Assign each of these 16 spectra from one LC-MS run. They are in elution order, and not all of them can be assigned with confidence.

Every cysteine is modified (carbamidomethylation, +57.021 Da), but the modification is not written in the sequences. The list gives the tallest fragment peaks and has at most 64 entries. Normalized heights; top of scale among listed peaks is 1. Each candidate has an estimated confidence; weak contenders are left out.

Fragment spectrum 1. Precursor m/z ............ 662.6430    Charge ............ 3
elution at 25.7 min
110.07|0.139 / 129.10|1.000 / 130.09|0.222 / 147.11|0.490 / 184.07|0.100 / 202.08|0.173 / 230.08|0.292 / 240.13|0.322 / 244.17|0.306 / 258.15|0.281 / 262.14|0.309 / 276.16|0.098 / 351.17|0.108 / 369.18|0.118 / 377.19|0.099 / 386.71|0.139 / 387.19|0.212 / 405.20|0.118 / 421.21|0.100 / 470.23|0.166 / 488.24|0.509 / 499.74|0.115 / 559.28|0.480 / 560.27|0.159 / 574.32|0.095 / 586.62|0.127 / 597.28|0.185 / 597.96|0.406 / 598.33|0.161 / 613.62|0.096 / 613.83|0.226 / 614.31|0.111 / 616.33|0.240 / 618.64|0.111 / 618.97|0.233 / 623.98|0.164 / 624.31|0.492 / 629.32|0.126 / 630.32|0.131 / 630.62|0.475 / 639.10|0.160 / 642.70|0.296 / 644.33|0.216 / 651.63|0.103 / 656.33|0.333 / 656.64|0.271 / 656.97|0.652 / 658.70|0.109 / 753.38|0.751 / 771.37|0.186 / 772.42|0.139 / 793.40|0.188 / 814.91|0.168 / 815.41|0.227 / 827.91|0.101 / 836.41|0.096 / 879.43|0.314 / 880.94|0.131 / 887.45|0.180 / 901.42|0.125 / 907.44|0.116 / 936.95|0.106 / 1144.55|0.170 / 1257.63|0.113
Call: QGANSRPVNQT(+79.97)PPPEGEK, probability 90%
Calculated mass: 1984.9004 Da
Matched peaks:
129.10  y1-H2O
753.38  y7
656.97  p-NH3 3+
147.11  y1
559.28  y5
656.33  y6
258.15  y2-H2O
656.64  p-H2O 3+
130.09  y1-NH3
793.40  b8-NH3
597.28  b6-NH3
907.44  b9-NH3
421.21  int. PPPE
377.19  y7 2+
276.16  y2
836.41  y8-H3PO4

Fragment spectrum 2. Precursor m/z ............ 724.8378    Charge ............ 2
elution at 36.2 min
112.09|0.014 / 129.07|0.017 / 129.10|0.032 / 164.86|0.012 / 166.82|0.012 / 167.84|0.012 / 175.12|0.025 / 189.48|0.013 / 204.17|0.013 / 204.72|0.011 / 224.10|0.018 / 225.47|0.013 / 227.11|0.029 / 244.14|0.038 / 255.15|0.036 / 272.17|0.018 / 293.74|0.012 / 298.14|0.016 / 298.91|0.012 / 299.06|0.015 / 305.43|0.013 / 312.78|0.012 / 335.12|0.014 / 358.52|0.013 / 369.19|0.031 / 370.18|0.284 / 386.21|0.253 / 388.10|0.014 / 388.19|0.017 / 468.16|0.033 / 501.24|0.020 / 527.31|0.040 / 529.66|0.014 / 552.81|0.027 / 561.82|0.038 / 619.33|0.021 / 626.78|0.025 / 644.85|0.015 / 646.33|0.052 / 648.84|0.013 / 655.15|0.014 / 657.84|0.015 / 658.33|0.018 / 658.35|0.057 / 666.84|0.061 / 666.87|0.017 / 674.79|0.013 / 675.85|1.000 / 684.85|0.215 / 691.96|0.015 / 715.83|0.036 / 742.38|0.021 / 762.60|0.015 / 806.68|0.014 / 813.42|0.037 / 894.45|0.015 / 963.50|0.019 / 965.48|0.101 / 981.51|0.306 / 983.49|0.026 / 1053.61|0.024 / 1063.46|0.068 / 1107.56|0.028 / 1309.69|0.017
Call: SRGS(+79.97)PAAQLDGGPR, probability 99%
Calculated mass: 1447.6569 Da
Matched peaks:
675.85  p-H3PO4 2+
981.51  y10
370.18  b4-H3PO4
386.21  y4
965.48  b10-H3PO4
1063.46  b10
244.14  b2
813.42  y8
255.15  y2-NH3
715.83  p-H2O 2+
468.16  b4
369.19  y4-NH3
227.11  b2-NH3
1107.56  y12-H3PO4
175.12  y1
742.38  y7
501.24  y5
963.50  y10-H2O
272.17  y2
112.09  Imm-R-NH3

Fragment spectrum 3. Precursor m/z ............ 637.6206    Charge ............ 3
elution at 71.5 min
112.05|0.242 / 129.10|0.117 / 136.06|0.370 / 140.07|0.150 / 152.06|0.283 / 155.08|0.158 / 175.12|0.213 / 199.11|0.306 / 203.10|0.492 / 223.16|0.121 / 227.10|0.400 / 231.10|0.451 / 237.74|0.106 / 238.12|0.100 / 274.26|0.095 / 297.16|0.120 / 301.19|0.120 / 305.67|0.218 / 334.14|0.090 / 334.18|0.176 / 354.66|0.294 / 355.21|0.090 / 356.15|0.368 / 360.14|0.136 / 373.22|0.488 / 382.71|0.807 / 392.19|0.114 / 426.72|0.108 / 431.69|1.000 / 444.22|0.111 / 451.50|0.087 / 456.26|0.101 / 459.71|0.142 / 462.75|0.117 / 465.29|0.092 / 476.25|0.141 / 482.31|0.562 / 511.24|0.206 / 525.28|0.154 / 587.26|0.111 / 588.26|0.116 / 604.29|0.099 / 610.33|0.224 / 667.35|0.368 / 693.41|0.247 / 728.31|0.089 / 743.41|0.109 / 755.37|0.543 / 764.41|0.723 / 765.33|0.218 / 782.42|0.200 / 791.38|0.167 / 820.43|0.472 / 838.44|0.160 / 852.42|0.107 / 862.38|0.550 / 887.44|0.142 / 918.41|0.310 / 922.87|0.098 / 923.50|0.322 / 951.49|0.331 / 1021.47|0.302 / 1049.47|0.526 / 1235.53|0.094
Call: TEEVRAS(+79.97)PVPGPGT(+79.97)PTR, probability 98%
Calculated mass: 1909.8336 Da
Matched peaks:
431.69  y8 2+
382.71  y8-H3PO4 2+
764.41  y8-H3PO4
862.38  y8
755.37  b7-H3PO4
1049.47  b9
203.10  a2
373.22  y3
231.10  b2
667.35  y7-H3PO4
951.49  b9-H3PO4
199.11  int. PT
1021.47  a9
354.66  y6 2+
610.33  y6-H3PO4
305.67  y6-H3PO4 2+
765.33  y7
175.12  y1
334.18  y7-H3PO4 2+
155.08  int. PG
476.25  b9-H3PO4 2+
360.14  b3
426.72  b8-H3PO4 2+
852.42  b8-H3PO4
456.26  y4-H3PO4
355.21  y3-H2O

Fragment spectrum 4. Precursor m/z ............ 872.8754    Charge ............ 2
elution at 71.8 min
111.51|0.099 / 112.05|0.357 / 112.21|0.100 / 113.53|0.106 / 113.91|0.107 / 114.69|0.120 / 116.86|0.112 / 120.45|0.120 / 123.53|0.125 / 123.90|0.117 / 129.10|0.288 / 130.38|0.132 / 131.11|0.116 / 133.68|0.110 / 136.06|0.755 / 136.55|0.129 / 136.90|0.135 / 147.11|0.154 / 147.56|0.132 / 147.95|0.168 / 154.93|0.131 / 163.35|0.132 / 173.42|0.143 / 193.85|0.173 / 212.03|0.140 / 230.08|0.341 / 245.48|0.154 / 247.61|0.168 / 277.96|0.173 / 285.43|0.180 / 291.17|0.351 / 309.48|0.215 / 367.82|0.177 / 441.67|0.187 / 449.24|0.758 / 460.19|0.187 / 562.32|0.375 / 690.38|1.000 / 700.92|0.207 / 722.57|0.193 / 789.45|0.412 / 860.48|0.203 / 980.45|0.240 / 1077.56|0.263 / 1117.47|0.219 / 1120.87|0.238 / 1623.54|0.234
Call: NDGSQS(+79.97)DTAVGALGTSGK, probability 60% or NDGS(+79.97)QSDTAVGALGTSGK, probability 25%
The doubt is over which residue is modified.
Matched peaks (top candidate):
690.38  y8
449.24  y5
789.45  y9
562.32  y6
291.17  y3
230.08  b2
129.10  y1-H2O
860.48  y10
147.11  y1

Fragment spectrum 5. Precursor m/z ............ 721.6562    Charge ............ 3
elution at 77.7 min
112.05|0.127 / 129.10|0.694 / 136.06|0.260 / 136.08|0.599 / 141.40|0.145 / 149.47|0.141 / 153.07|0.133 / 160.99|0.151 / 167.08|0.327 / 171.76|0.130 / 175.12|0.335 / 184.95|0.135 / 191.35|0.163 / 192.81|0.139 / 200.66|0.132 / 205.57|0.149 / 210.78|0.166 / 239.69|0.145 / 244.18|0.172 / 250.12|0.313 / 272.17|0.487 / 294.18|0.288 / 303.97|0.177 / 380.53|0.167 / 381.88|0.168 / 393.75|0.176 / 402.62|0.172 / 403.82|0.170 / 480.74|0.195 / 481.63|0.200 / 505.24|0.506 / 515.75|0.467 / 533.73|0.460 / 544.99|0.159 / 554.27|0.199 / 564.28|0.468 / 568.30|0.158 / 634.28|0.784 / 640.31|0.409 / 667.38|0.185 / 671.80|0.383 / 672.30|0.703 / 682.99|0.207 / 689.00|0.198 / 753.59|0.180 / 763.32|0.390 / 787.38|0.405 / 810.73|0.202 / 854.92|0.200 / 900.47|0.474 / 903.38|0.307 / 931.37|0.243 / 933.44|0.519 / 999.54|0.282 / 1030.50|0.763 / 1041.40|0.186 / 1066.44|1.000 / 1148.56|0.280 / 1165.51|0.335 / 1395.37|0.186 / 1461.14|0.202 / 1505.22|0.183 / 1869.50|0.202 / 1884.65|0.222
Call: LKTEEGEIVYS(+79.97)AEESENR, probability 90%
Calculated mass: 2161.9416 Da
Matched peaks:
1066.44  y9-H3PO4
634.28  y5
136.08  Imm-Y
505.24  y4
900.47  b8
533.73  y9-H3PO4 2+
787.38  b7
763.32  y6
175.12  y1
1165.51  y10-H3PO4
903.38  y8-H3PO4
999.54  b9
689.00  p-H3PO4 3+

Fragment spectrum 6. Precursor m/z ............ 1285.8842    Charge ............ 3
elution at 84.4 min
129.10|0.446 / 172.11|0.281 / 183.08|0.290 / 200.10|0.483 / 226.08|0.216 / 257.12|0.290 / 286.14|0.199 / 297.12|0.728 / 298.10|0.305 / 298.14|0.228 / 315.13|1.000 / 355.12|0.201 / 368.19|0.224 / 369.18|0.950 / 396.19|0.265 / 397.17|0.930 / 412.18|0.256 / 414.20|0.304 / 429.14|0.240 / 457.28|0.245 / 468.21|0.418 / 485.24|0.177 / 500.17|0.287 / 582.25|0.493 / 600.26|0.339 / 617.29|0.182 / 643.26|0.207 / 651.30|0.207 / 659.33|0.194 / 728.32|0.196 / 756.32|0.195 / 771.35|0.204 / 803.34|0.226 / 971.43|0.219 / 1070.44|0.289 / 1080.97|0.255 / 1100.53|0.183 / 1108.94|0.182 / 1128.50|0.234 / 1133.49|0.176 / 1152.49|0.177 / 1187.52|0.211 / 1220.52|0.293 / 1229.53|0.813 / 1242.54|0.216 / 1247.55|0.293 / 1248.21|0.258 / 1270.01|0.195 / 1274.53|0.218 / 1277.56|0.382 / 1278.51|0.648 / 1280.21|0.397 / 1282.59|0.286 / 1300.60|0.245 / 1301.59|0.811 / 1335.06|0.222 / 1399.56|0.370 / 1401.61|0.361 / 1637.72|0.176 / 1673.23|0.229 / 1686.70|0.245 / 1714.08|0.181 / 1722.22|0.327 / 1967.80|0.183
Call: QADVADQQTTELPAENGETENQSPASEEEKEAKS(+79.97)D, probability 90%
Calculated mass: 3854.6127 Da
Matched peaks:
315.13  b3
397.17  b4-NH3
1229.53  y23-H3PO4 2+
1301.59  y12-H3PO4
297.12  b3-H2O
1278.51  y23 2+
582.25  b6-H2O
200.10  b2
468.21  b5-NH3
1280.21  p-NH3 3+
1399.56  y12
600.26  b6
298.10  b3-NH3
414.20  b4
183.08  b2-NH3
257.12  int. QQ
500.17  y4
1282.59  b12-H2O
172.11  a2
396.19  b4-H2O
412.18  int. PAEN
1080.97  y20-H3PO4 2+
1300.60  b12
457.28  int. KEAK
429.14  y3
298.14  int. PAE
1335.06  y24 2+
1187.52  b11
651.30  y12-H3PO4 2+
643.26  int. PASEEE
286.14  int. ADV
728.32  b7
1270.01  y23-NH3 2+
659.33  y6-H3PO4
485.24  b5
1133.49  y10-H3PO4

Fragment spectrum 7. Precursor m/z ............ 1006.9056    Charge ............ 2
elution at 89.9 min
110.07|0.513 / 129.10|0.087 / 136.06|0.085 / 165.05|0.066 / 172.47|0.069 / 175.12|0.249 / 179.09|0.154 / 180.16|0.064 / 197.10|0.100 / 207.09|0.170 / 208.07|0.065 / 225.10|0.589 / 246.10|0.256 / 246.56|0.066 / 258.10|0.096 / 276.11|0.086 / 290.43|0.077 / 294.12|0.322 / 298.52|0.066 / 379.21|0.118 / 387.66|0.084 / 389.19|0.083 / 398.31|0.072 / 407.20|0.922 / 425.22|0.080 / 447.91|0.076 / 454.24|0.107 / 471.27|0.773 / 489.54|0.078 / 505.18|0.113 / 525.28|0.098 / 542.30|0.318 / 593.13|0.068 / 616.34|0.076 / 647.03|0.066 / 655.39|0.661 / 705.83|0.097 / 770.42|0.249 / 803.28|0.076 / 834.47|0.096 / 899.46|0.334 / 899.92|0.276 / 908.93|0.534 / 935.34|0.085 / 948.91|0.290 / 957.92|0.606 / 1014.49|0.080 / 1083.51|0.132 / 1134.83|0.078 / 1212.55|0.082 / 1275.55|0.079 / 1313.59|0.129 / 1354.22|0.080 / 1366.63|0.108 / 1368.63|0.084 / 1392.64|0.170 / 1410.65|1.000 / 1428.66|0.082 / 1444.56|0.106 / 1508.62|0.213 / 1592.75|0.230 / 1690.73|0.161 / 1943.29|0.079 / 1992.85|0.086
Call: HSS(+79.97)LPTES(+79.97)DEDIAPAQR, probability 95%
Calculated mass: 2011.7925 Da
Matched peaks:
1410.65  y13-H3PO4
407.20  b4-H3PO4
471.27  y4
655.39  y6
957.92  p-H3PO4 2+
225.10  b2
110.07  Imm-H
899.46  y8
294.12  b3-H3PO4
542.30  y5
175.12  y1
770.42  y7
1508.62  y13
207.09  b2-H2O
1690.73  y15-H3PO4
1083.51  y10-H3PO4
1313.59  y12-H3PO4
505.18  b4
454.24  y4-NH3
1444.56  b13-H3PO4
197.10  a2
525.28  y5-NH3
705.83  y13-H3PO4 2+
1212.55  y11-H3PO4
1014.49  y9

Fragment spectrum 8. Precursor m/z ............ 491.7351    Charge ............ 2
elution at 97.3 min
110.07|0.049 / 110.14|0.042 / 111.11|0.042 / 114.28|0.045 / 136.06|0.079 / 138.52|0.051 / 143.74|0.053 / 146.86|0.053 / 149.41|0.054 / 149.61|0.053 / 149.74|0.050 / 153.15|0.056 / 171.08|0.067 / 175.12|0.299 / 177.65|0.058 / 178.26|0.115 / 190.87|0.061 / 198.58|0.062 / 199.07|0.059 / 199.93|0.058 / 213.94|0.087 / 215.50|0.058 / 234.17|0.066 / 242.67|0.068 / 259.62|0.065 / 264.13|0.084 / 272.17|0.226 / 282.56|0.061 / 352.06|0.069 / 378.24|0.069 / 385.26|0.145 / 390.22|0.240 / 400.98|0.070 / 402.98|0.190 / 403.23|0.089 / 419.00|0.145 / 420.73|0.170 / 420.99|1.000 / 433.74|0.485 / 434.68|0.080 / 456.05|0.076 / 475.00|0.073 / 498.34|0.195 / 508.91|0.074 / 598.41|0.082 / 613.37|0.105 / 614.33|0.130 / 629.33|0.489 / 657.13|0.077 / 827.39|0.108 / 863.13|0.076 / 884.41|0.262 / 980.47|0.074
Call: ST(+79.97)TDLLPR, probability 50% or S(+79.97)TTDLLPR, probability 45%
The doubt is over which residue is modified.
Matched peaks (top candidate):
175.12  y1
272.17  y2
498.34  y4
385.26  y3
613.37  y5
171.08  b2-H3PO4

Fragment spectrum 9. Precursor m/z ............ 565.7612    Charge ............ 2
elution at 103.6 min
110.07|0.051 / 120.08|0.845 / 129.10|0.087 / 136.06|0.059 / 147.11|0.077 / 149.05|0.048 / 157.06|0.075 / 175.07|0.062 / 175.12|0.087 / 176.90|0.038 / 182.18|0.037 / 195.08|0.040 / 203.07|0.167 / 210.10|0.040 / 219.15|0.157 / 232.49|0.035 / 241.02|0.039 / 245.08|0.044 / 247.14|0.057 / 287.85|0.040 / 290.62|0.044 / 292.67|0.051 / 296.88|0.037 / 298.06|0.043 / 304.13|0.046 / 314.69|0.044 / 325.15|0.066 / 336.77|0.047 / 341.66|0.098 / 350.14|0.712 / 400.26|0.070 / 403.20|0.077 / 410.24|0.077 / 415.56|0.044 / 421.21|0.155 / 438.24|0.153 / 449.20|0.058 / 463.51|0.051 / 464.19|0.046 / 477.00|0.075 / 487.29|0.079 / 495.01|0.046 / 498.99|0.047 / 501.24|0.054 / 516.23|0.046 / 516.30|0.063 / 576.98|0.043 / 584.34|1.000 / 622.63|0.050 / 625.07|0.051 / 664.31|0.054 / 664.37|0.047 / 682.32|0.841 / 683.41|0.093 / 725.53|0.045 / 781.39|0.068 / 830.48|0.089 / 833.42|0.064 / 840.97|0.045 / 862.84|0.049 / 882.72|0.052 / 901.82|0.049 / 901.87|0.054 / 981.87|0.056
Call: SDFVPSAS(+79.97)IK, probability 90% or SDFVPS(+79.97)ASIK, probability 10%
The doubt is over which residue is modified.
Calculated mass: 1129.5057 Da
Matched peaks (top candidate):
584.34  y6-H3PO4
120.08  Imm-F
682.32  y6
350.14  b3
203.07  b2
219.15  int. FV-CO
421.21  a4
341.66  y6 2+
683.41  y7-H3PO4
830.48  y8-H3PO4
129.10  y1-H2O
487.29  y5-H3PO4
147.11  y1
400.26  y4-H3PO4
781.39  y7
175.07  a2
449.20  b4
247.14  int. FV
664.31  y6-H2O
292.67  y6-H3PO4 2+

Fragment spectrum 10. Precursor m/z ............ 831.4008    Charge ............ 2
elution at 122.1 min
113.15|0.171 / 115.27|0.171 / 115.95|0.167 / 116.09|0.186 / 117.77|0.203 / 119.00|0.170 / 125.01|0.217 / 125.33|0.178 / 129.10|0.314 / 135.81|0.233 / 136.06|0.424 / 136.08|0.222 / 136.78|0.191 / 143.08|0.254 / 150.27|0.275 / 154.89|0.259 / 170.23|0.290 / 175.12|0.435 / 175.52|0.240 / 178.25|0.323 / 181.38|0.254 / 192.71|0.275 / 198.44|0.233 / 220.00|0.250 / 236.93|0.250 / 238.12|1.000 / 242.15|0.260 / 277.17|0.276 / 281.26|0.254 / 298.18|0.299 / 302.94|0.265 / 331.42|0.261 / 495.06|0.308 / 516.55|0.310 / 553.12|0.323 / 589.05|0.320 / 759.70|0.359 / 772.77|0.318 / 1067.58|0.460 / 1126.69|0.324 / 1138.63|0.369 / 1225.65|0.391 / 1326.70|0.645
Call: S(+79.97)PATSAGPEQLTGLPR, probability 90%
Calculated mass: 1660.7822 Da
Matched peaks:
238.12  b3-H3PO4
1326.70  y13
1067.58  y10
175.12  y1
1225.65  y12
1138.63  y11

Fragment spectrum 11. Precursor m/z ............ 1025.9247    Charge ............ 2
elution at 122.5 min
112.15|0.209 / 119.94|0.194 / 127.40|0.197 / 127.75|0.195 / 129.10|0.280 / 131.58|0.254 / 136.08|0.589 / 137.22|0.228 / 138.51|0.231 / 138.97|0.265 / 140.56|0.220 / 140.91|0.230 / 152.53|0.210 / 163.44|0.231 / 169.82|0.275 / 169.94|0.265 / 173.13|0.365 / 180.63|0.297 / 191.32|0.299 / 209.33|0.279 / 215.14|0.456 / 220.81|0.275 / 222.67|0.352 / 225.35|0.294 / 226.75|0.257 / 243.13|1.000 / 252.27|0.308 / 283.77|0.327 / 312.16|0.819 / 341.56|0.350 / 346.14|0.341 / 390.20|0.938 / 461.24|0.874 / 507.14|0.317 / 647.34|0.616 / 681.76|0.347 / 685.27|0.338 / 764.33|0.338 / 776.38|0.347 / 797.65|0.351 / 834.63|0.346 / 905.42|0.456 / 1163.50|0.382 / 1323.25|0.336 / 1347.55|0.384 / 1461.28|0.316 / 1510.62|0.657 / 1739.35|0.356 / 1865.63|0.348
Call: LESLYS(+79.97)DEEEESVAGADK, probability 98%
Calculated mass: 2049.8304 Da
Matched peaks:
243.13  b2
390.20  y4
461.24  y5
312.16  b3-H2O
1510.62  y14-H3PO4
647.34  y7
136.08  Imm-Y
905.42  y9
215.14  a2
1347.55  y13-H3PO4
1163.50  y11
776.38  y8
129.10  y1-H2O

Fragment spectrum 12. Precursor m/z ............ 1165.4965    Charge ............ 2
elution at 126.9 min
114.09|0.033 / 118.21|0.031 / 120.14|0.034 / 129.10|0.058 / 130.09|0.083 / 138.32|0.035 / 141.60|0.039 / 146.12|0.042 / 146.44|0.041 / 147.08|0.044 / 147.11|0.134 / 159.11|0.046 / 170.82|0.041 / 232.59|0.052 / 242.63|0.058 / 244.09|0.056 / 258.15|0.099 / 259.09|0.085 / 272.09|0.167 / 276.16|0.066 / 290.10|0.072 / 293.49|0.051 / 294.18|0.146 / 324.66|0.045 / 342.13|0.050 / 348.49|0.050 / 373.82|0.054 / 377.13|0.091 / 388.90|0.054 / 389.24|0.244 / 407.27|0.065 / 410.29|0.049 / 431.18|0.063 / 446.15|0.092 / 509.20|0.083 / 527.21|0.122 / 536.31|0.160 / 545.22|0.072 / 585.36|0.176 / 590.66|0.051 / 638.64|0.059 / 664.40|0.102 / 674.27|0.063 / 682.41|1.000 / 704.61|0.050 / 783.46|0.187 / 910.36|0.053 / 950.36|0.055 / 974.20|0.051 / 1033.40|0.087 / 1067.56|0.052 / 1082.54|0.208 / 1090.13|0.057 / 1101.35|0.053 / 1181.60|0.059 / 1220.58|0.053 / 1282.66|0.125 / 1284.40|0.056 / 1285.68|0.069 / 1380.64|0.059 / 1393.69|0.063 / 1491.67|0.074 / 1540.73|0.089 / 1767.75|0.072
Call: SSSDSVEEETVDS(+79.97)DTPPVLEK, probability 98%
Calculated mass: 2328.9734 Da
Matched peaks:
682.41  y6
389.24  y3
1082.54  y10-H3PO4
783.46  y7
585.36  y5
272.09  int. SSD-H2O
536.31  int. PPVLE
294.18  int. PPV
147.11  y1
1282.66  y12-H3PO4
664.40  y6-H2O
258.15  y2-H2O
446.15  b5-H2O
377.13  b4
1540.73  y14-H3PO4
1033.40  b10-H2O
259.09  int. EE
130.09  y1-NH3
1491.67  y13-H2O
1767.75  y15
545.22  b6-H2O
290.10  int. SSD
276.16  y2
407.27  int. PPVL
674.27  b7-H2O
431.18  int. DSVE
1181.60  y11-H3PO4
1380.64  y12
129.10  y1-H2O
244.09  b3-H2O
950.36  b9
147.08  a2

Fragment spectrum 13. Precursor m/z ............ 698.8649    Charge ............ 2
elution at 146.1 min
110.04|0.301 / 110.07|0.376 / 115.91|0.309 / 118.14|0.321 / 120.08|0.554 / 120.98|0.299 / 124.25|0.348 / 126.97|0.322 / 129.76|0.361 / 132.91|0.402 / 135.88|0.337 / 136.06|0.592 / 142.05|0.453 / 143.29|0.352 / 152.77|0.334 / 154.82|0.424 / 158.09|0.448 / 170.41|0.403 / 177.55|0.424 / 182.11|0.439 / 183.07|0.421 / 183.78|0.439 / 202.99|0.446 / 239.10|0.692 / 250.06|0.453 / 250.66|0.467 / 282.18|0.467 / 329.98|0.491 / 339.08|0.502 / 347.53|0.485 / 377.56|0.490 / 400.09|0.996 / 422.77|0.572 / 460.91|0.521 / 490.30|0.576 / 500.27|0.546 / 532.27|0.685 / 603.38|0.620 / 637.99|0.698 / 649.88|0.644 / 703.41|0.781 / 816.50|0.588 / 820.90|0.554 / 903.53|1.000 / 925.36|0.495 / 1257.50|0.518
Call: LS(+79.97)NVSLTGLGTVR, probability 90%
Calculated mass: 1395.7123 Da
Matched peaks:
903.53  y9
703.41  y7
649.88  p-H3PO4 2+
816.50  y8
158.09  y1-NH3

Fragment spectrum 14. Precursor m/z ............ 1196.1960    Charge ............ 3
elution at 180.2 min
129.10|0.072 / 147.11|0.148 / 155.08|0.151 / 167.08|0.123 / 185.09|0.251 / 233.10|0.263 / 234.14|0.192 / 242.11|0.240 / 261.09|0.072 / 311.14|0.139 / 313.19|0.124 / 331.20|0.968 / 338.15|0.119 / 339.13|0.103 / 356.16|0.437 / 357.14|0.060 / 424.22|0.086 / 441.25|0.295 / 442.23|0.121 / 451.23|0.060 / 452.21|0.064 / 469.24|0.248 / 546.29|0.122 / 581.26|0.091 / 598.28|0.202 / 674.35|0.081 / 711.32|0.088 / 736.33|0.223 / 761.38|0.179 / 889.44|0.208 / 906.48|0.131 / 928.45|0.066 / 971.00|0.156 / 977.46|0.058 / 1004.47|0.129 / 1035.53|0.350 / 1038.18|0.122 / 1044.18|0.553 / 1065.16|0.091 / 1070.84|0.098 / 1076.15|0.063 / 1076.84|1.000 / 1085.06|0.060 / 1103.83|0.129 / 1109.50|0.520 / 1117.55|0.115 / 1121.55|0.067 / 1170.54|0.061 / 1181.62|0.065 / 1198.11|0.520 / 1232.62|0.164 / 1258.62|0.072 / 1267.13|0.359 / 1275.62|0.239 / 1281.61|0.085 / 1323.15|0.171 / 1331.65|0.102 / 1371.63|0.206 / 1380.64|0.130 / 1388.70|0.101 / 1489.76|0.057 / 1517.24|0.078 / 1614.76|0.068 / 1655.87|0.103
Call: EMPGSNIES(+79.97)S(+79.97)PEVEERPAVLSALDQSQSQPSK, probability 75% or EMPGS(+79.97)NIESS(+79.97)PEVEERPAVLSALDQSQSQPSK, probability 20%
The doubt is over which residue is modified.
Matched peaks (top candidate):
331.20  y3
1109.50  y30 3+
1198.11  y22 2+
356.16  int. PGSN
1035.53  y19 2+
441.25  y4-H2O
233.10  a2
185.09  int. PS
469.24  int. PGSNI
242.11  int. PGS
1275.62  y12
889.44  y8
598.28  int. PGSNIE
234.14  y2
761.38  y7
1232.62  y23-H3PO4 2+
971.00  y18 2+
155.08  int. PG
147.11  y1
906.48  y17 2+
1380.64  y25-H3PO4 2+
1004.47  y9
313.19  y3-H2O
167.08  int. PS-H2O
546.29  y5
442.23  y4-NH3
1117.55  y10
1655.87  y16
1388.70  y13
711.32  b7-H2O
1281.61  y23 2+
674.35  y6
129.10  y1-H2O
261.09  b2
1614.76  y30-H3PO4 2+
1085.06  y20 2+

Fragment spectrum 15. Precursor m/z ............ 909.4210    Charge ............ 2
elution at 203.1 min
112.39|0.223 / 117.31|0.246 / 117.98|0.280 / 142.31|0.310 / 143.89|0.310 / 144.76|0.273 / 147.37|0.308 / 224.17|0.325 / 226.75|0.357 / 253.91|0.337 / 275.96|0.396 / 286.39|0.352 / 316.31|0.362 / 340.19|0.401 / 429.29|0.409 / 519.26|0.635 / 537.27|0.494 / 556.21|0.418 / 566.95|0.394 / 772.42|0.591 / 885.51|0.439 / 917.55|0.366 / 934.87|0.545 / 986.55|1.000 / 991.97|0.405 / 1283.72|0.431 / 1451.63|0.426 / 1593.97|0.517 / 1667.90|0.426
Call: S(+79.97)LSS(+79.97)PTVTLSAPLEGAK, probability 65% or S(+79.97)LS(+79.97)SPTVTLSAPLEGAK, probability 15% or SLS(+79.97)S(+79.97)PTVTLSAPLEGAK, probability 10%
The doubt is over which residue is modified.
Matched peaks (top candidate):
986.55  y10
772.42  y8
885.51  y9
1283.72  y13
340.19  int. PLE

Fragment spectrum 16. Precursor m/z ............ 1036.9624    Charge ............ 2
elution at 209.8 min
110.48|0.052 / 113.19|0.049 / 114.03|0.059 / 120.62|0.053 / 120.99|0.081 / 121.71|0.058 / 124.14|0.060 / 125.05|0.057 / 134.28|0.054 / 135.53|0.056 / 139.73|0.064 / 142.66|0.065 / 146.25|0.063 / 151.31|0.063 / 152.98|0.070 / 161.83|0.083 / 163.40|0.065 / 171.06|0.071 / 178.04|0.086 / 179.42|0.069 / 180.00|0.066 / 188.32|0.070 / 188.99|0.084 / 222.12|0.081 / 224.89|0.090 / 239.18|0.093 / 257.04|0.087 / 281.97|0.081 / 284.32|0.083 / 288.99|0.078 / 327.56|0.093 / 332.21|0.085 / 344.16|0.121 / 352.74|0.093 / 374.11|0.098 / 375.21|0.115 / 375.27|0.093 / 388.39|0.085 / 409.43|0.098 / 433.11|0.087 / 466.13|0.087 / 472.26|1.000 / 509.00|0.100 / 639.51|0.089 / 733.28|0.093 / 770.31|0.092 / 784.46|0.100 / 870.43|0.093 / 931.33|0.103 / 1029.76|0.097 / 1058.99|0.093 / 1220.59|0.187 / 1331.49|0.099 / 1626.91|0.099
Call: T(+79.97)LSEENVYEDILDPPMK, probability 40% or TLS(+79.97)EENVYEDILDPPMK, probability 20%
The doubt is over which residue is modified.
Matched peaks (top candidate):
472.26  y4
1220.59  y10
375.21  y3

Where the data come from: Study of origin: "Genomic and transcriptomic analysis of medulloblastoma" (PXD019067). The sample was taken from Mus musculus. Proteins were cut into peptides with trypsin. Data were collected on LTQ Orbitrap Elite.